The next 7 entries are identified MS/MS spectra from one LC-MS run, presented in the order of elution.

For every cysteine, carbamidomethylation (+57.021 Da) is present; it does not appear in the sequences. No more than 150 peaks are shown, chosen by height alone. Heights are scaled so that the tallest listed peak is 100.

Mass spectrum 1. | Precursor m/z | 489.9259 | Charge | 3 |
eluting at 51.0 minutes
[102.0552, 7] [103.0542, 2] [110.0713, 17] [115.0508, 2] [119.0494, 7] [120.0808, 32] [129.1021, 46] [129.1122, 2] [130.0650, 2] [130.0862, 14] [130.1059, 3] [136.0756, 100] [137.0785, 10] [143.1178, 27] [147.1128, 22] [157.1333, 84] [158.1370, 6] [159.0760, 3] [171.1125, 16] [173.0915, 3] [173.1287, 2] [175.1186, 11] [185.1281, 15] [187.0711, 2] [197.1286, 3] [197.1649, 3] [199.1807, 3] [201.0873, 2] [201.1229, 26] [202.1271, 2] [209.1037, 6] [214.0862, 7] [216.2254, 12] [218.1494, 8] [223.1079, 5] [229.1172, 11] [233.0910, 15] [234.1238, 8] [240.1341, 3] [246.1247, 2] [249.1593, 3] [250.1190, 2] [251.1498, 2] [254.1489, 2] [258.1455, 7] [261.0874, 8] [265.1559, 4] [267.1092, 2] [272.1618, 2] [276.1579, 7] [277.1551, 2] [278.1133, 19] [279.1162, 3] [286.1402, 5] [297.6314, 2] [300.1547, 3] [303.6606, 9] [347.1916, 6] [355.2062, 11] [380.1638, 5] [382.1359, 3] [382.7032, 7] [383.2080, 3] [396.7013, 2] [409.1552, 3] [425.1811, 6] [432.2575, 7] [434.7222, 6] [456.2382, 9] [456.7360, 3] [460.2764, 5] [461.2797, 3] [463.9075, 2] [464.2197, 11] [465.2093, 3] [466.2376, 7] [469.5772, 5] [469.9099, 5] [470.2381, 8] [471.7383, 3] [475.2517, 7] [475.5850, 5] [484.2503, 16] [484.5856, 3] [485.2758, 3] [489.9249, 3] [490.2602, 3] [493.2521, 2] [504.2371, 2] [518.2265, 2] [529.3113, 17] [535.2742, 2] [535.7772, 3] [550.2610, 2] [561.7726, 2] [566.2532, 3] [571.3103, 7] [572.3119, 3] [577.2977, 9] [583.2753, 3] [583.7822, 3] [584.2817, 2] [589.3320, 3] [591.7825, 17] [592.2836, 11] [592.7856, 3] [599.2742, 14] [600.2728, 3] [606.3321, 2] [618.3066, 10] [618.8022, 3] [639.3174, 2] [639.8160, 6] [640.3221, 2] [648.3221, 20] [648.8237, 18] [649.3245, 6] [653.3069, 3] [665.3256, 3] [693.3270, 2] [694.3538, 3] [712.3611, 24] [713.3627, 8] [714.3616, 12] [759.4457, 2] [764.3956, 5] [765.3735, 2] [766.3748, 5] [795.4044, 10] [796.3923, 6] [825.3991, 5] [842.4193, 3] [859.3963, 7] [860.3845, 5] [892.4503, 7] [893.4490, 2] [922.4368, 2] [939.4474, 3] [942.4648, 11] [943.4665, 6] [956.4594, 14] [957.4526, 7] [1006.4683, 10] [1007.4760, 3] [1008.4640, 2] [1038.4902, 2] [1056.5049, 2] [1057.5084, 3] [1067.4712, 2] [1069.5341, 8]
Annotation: imm E 102.0552, imm H 110.0713, y1-H2O 129.1021, y1-NH3 130.0862, a2 143.1178, y1 147.1128, b2 171.1125, a3 258.1455, y2 276.1579, b3 286.1402, y4 464.2197, precursor-NH3+++ 484.2503, precursor-NH3+++ isotope 484.5856, precursor+++ 489.9249, precursor+++ isotope 490.2602, y9++ 535.2742, y9++ isotope 535.7772, y5 577.2977, y6 714.3616, y7-NH3 825.3991, y7 842.4193, y8-NH3 939.4474, y8 956.4594, y9 1069.5341
Putative peptide: VADILNQHLGMEK
P(correct): 99%
Matched intensity: 23%; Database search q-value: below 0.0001; Precursor neutral mass: 1466.756 Da
Apparently also in the isolation window: AIYNFM(ox)LDEHAK (3+, m/z 489.90): b2 185.1281, y2 218.1494, y3 355.2062, y5 599.2742, y6 712.3611, y7 859.3963, y8 1006.4683

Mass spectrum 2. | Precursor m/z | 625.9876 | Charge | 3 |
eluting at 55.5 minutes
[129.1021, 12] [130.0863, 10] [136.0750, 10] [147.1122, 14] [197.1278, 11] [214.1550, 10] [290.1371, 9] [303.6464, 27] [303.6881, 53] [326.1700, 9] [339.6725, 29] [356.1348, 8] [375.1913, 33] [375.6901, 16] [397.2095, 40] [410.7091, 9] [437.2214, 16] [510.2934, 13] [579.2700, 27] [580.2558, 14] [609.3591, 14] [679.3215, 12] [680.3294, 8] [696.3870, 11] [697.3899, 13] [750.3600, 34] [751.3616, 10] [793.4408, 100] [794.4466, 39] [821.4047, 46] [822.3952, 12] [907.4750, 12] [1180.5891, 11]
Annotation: y1-H2O 129.1021, y1-NH3 130.0863, imm Y 136.0750, y1 147.1122, a2 214.1550, b5-H2O++ 290.1371, b6-H2O++ 339.6725, AM(ox)H internal 356.1348, b7-H2O++ 375.1913, b7-H2O++ isotope 375.6901, y3 397.2095, b8-H2O++ 410.7091, y4 510.2934, b5-H2O 579.2700, b5-NH3 580.2558, y5 609.3591, b6-NH3 679.3215, b6-NH3 isotope 680.3294, y6 696.3870, b7-NH3 750.3600, b7-NH3 isotope 751.3616, y7 793.4408, y7 isotope 794.4466, b8-NH3 821.4047, y8 907.4750, y11 1180.5891
Putative peptide: QLAM(ox)HVAAMNPSVLSYK
P(correct): 99%
Matched intensity: 80%; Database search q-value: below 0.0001; Precursor neutral mass: 1874.941 Da

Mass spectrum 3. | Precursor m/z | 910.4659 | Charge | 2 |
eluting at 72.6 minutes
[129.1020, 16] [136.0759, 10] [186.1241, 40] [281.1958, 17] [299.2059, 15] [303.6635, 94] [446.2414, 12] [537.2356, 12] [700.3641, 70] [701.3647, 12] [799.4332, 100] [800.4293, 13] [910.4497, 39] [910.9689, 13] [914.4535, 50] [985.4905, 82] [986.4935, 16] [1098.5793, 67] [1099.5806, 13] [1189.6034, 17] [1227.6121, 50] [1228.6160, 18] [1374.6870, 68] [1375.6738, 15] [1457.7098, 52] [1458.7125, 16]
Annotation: b2 186.1241, b3-H2O 281.1958, b3 299.2059, b4 446.2414, IM(ox)FE internal 537.2356, y6 700.3641, y6 isotope 701.3647, y7 799.4332, y7 isotope 800.4293, y8 914.4535, y9 985.4905, y9 isotope 986.4935, y10 1098.5793, y10 isotope 1099.5806, y11 1227.6121, y11 isotope 1228.6160, y12 1374.6870, b13-H2O 1457.7098, b13-H2O isotope 1458.7125
Putative peptide: GKIM(ox)FEIADVPEEVAR
P(correct): 99%
Matched intensity: 78%; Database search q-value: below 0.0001; Precursor neutral mass: 1818.917 Da

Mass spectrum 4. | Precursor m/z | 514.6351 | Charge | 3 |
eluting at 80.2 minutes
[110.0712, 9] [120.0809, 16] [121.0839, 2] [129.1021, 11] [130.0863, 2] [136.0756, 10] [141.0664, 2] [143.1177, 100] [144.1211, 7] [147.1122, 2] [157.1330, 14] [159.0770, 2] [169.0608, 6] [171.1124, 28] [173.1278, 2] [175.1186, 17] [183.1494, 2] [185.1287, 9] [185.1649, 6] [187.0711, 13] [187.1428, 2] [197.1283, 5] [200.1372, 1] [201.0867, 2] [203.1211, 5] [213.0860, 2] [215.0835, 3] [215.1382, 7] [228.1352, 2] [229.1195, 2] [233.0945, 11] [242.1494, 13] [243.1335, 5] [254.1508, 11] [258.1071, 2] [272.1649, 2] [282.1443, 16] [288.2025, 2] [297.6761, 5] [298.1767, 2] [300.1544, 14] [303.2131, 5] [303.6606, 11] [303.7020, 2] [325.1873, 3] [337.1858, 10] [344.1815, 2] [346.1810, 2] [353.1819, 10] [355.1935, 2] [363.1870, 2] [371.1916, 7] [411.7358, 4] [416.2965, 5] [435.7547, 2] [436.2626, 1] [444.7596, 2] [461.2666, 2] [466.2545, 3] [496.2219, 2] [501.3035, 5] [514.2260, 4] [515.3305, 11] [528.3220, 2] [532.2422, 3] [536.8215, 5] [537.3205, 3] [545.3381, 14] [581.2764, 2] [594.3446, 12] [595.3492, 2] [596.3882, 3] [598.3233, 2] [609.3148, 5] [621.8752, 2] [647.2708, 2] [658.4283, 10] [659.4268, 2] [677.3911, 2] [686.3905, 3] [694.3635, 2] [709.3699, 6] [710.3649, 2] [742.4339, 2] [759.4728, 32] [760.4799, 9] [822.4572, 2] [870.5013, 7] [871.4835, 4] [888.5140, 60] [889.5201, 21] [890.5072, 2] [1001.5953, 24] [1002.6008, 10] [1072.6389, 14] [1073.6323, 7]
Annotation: a2 143.1177, a2 isotope 144.1211, LA-CO internal 157.1330, EG-CO internal 159.0770, EG-H2O internal 169.0608, b2 171.1124, y1 175.1186, LA internal 185.1287, EG internal 187.0711, TI-CO internal 187.1428, TI-H2O internal 197.1283, y3-NH3++ 200.1372, TI internal 215.1382, GLA internal 242.1494, IE internal 243.1335, b3-H2O 282.1443, b3 300.1544, y2 303.2131, IET internal 344.1815, EGLA internal 371.1916, y3 416.2965, y7-H2O++ 435.7547, y7++ 444.7596, y8++ 501.3035, y9++ 536.8215, y9++ isotope 537.3205, y4 545.3381, y11++ 621.8752, y5 658.4283, y5 isotope 659.4268, y12-H2O++ 677.3911, y12++ 686.3905, y6 759.4728, y6 isotope 760.4799, y7-H2O 870.5013, y7-NH3 871.4835, y7 888.5140, y7 isotope 889.5201, y8 1001.5953, y8 isotope 1002.6008, y9 1072.6389
Putative peptide: GIEGLAIETIELKR
P(correct): 99%
Matched intensity: 68%; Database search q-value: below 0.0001; Precursor neutral mass: 1540.883 Da

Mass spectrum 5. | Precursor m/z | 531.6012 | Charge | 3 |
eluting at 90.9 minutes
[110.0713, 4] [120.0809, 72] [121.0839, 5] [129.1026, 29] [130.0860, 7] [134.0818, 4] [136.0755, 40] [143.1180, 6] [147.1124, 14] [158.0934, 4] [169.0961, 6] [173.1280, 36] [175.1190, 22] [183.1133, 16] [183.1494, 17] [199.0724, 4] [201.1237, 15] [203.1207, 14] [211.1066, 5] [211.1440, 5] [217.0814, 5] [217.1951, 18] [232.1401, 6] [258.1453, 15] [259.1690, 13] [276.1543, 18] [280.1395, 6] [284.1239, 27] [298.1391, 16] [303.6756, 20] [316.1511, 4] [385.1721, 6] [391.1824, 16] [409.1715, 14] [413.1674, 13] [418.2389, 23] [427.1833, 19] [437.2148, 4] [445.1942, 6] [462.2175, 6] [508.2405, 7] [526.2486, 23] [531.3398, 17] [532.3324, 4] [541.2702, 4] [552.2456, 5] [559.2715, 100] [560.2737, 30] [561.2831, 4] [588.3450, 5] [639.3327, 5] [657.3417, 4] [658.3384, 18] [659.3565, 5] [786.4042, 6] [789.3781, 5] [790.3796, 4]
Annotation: imm F 120.0809, imm F isotope 121.0839, y1-H2O 129.1026, y1-NH3 130.0860, y1 147.1124, PA internal 169.0961, DT-H2O internal 199.0724, a2 201.1237, b2-H2O 211.1066, DT internal 217.0814, y2-H2O 258.1453, y2 276.1543, y5++ 280.1395, PAD internal 284.1239, a3 316.1511, y3 391.1824, PADE internal 413.1674, b4-H2O 427.1833, b4 445.1942, y4 462.2175, b5-H2O 526.2486, y5 559.2715, y5 isotope 560.2737, b6-H2O 639.3327, b6 657.3417, y6 658.3384, b7-H2O 786.4042, y7 789.3781, y7 isotope 790.3796
Putative peptide: EVDTVLFMVPADEK
P(correct): 99%
Matched intensity: 59%; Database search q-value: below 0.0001; Precursor neutral mass: 1591.782 Da

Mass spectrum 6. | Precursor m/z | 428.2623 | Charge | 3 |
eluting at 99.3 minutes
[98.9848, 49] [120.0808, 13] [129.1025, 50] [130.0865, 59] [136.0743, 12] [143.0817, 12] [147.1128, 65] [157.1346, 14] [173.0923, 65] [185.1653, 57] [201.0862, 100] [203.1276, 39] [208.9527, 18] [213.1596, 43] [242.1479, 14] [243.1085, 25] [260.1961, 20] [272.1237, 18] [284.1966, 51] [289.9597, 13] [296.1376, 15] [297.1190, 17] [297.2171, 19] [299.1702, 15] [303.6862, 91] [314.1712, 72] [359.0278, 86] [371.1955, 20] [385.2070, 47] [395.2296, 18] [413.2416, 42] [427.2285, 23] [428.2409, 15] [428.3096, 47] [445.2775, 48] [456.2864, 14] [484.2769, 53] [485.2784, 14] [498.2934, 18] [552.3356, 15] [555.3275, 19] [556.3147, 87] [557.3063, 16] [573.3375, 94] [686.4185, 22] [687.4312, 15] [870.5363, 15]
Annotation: y1-H2O 129.1025, y1-NH3 130.0865, y1 147.1128, a2 173.0923, LV-CO internal 185.1653, b2 201.0862, LV internal 213.1596, IQ internal 242.1479, QN internal 243.1085, y2 260.1961, LVA internal 284.1966, NAI internal 299.1702, b3 314.1712, b4-H2O 395.2296, b4 413.2416, IQNA internal 427.2285, y4 445.2775, b5 484.2769, b5 isotope 485.2784, y5-NH3 556.3147, y5 573.3375, y6 686.4185, y8 870.5363
Putative peptide: AELVALIQNAIK
P(correct): 99%
Matched intensity: 62%; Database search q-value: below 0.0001; Precursor neutral mass: 1281.765 Da

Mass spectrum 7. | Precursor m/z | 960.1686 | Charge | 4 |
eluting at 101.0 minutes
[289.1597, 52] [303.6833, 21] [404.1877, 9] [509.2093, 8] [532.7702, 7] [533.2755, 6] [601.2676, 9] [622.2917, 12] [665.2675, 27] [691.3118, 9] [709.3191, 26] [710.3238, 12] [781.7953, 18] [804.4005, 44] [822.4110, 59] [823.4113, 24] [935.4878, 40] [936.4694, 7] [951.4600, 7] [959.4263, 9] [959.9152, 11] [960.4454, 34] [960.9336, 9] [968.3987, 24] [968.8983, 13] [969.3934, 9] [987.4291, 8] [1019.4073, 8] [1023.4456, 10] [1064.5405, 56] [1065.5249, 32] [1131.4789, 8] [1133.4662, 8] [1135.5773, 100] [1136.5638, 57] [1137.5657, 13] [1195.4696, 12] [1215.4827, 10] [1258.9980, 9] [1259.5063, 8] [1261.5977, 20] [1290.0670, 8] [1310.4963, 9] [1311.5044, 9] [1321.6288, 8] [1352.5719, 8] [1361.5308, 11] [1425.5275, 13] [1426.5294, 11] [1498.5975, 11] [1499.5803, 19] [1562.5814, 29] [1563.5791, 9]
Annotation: y2 289.1597, y3 404.1877, b5 509.2093, b10++ 532.7702, b10++ isotope 533.2755, y5-CH4SO 601.2676, b6 622.2917, y5 665.2675, b7-H2O 691.3118, b7 709.3191, b7 isotope 710.3238, y13++ 781.7953, b8-H2O 804.4005, b8 822.4110, b8 isotope 823.4113, b9 935.4878, y8-CH4SO 959.4263, y16++ 968.3987, y16++ isotope 968.8983, y16++ 2nd isotope 969.3934, y8 1023.4456, b10 1064.5405, y10-CH4SO 1131.4789, b11 1135.5773, y10 1195.4696, y20++ 1215.4827, y21++ 1258.9980, y21++ isotope 1259.5063, y11 1310.4963, y11 isotope 1311.5044, b12 1321.6288, y12-CH4SO 1361.5308, y12 1425.5275, y12 isotope 1426.5294, y13-CH4SO 1498.5975, y13 1562.5814, y13 isotope 1563.5791
Putative peptide: AANDHLSILEAWSYDDTPYLHDDGDNMINM(ox)DNR
P(correct): 90%
Other possibilities: AANDHLSILEAWSYDDTPYLHDDGDNM(ox)INMDNR, 5%
Too few site-determining ions to place the modification firmly.
Matched intensity: 73%; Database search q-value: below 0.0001; Precursor neutral mass: 3836.645 Da

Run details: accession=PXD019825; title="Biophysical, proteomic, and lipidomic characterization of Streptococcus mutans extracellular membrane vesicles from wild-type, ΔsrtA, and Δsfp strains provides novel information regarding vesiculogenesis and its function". The analysed material came from Streptococcus mutans serotype C. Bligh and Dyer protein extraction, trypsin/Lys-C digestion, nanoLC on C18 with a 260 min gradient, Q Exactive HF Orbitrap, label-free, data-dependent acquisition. Sample details: material: cytoplasmic membrane; medium: Terleckyj defined medium; genotype: wild type. Proteolytic enzyme: trypsin. Acquisition was done on Q Exactive HF.